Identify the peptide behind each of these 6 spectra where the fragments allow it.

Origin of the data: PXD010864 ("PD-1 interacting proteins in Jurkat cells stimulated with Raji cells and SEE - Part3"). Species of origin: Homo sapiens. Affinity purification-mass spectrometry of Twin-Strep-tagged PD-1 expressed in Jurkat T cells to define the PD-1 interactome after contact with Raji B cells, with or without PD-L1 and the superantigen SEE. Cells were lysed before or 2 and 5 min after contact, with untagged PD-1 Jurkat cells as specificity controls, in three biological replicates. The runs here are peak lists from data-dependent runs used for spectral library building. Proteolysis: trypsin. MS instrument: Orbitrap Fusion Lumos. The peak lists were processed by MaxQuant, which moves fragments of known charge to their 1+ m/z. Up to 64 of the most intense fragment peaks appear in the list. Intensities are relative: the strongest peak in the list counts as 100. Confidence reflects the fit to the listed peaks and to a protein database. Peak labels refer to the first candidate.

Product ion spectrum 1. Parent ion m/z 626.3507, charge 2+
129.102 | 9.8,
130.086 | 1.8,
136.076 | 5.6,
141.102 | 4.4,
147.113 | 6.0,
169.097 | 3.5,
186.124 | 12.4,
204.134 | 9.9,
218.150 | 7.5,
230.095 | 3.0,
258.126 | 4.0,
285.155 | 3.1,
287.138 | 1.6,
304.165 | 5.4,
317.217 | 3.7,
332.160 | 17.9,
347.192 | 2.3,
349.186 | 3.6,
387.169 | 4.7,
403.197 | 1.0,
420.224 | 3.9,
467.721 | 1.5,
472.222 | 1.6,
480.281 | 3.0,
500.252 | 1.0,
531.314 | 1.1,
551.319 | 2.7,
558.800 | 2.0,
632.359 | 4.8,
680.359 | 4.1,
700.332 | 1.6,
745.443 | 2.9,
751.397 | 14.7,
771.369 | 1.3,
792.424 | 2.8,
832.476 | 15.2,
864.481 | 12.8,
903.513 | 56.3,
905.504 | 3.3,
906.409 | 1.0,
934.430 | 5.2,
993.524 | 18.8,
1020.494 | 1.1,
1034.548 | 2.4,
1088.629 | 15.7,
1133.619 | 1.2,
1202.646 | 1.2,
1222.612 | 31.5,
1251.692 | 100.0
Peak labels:
- 129.102: y1-H2O
- 130.086: y1-NH3
- 136.076: Imm-Y
- 147.113: y1
- 218.150: y2
- 332.160: b2-NH3
- 347.192: y3
- 349.186: b2
- 403.197: b3-NH3
- 420.224: b3
- 531.314: y5
- 632.359: y6
- 745.443: y7
- 792.424: b7
- 832.476: y8
- 903.513: y9
- 905.504: b8
- 1034.548: b9
- 1088.629: y10
- 1251.692: p
Best match: YK(+57.02)ASITALEAK
Certainty: 85%
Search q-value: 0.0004
Protein: Myosin-9 (MYH9, P35579)

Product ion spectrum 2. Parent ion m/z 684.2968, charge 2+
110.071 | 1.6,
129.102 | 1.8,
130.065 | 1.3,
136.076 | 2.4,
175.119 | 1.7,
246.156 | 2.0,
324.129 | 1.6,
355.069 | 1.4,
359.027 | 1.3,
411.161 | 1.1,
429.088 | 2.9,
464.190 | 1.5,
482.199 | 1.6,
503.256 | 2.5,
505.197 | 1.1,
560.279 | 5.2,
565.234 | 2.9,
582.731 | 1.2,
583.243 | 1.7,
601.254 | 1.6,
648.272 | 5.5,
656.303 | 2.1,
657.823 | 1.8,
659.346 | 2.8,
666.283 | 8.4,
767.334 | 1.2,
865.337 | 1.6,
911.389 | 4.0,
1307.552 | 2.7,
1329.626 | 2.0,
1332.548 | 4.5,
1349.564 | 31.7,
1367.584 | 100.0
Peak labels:
- 175.119: y1
- 503.256: y4
- 505.197: y9-NH3++
- 865.337: b8
- 911.389: y8
- 1367.584: p
Best match: NVQDAIADAEQR plus a calcium ion in place of two protons (+37.947 Da), site not determined
Certainty: 40%

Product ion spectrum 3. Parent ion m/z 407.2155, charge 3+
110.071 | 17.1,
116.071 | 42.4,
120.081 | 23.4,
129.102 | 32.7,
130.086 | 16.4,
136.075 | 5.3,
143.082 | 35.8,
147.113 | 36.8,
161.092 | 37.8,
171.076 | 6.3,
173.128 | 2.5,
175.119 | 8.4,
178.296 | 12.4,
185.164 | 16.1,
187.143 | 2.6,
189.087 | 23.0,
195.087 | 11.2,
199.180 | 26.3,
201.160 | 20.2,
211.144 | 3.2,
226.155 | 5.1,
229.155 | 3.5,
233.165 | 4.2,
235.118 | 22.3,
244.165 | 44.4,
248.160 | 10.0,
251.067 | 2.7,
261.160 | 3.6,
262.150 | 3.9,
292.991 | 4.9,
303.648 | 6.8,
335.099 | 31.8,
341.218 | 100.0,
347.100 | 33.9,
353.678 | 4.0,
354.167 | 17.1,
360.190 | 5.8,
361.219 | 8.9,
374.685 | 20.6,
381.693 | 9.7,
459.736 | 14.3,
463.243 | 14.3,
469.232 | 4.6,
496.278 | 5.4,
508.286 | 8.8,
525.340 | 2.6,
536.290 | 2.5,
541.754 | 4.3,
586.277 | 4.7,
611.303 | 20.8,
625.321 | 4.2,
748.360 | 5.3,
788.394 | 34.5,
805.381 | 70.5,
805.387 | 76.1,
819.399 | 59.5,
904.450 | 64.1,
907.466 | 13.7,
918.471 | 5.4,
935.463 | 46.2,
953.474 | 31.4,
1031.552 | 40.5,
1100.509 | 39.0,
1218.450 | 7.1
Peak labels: nothing assigned
Best match: unassigned

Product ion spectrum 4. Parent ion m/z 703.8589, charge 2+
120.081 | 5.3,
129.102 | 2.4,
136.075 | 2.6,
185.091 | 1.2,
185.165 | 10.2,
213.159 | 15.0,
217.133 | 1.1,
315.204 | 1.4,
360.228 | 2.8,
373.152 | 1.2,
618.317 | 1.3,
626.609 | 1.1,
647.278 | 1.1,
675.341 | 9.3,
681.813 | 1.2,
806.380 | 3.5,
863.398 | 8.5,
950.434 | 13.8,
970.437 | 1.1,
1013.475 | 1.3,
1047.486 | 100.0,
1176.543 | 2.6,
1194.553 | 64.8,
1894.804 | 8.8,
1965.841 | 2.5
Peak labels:
- 120.081: Imm-F
- 185.091: int(PS)
- 185.165: a2
- 213.159: b2
- 360.228: b3
- 373.152: int(PSGM)
- 618.317: y6
- 675.341: y7
- 806.380: y8
- 863.398: y9
- 950.434: y10
- 1047.486: y11
- 1176.543: y12-H2O
- 1194.553: y12
Best match: IVFPSGMGTSSPAR
Certainty: 99%
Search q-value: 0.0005
Protein: Programmed cell death protein 1 (PDCD1, Q15116)

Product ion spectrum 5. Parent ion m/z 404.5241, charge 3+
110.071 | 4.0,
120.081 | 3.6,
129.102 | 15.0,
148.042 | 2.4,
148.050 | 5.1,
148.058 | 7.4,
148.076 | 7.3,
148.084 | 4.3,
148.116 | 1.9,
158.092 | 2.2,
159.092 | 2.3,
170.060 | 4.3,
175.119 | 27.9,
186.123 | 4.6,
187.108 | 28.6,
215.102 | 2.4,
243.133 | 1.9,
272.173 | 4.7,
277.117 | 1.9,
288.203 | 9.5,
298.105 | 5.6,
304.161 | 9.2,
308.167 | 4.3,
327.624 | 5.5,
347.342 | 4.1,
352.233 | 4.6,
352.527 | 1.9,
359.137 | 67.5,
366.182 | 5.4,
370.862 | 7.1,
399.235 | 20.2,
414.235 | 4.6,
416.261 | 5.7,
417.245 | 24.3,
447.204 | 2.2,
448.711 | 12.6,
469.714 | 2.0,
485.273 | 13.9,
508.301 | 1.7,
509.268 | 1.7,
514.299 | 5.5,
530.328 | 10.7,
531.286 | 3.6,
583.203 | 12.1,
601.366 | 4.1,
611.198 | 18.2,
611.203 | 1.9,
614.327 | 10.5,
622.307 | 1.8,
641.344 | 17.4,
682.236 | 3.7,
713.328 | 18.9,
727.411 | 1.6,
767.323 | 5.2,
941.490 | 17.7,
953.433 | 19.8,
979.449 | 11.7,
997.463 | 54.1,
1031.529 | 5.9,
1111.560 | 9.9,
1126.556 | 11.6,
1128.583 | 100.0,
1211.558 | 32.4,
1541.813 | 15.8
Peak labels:
- 158.092: y1-NH3
- 175.119: y1
- 187.108: a2
- 215.102: b2
- 304.161: y2
- 366.182: y10+++
- 399.235: y3-H2O
- 417.245: y3
- 448.711: y8++
- 530.328: y4
- 583.203: a6
- 601.366: y5
- 611.198: b6
- 682.236: b7
- 979.449: y9-H2O
- 997.463: y9
- 1211.558: p
Best match: DVTGAEALLER + a calcium ion in place of two protons (+37.947 Da) (site open)
Certainty: 90%
Protein: Spectrin alpha chain, non-erythrocytic 1 (SPTAN1, Q13813)

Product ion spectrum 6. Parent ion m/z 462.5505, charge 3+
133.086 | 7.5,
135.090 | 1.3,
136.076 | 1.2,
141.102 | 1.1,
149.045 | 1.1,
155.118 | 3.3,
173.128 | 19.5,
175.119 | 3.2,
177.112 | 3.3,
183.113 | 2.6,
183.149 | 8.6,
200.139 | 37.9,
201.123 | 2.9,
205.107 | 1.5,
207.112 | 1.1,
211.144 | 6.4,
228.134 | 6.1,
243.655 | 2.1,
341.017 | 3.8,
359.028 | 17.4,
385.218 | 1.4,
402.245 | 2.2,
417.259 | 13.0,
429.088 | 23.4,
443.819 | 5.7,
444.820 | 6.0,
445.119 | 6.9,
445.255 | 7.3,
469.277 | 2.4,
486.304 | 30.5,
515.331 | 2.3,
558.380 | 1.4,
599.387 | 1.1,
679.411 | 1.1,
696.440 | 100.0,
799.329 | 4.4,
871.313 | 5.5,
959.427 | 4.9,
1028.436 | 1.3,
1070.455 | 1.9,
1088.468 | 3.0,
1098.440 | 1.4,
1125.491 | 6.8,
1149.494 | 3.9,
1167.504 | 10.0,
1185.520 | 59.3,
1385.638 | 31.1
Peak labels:
- 136.076: Imm-Y
- 173.128: a2
- 175.119: y1
- 183.113: b2-H2O
- 201.123: b2
- 385.218: y3-NH3
- 402.245: y3
- 515.331: y4
- 871.313: b7
- 959.427: y7
- 1070.455: y8-H2O
- 1088.468: y8
- 1098.440: b9
- 1167.504: y9-H2O
- 1185.520: y9
- 1385.638: p
Best match: SIPEYQDINLR plus a calcium ion in place of two protons (+37.947 Da), site not determined
Certainty: 90%
Protein: Biotin--protein ligase (HLCS, P50747)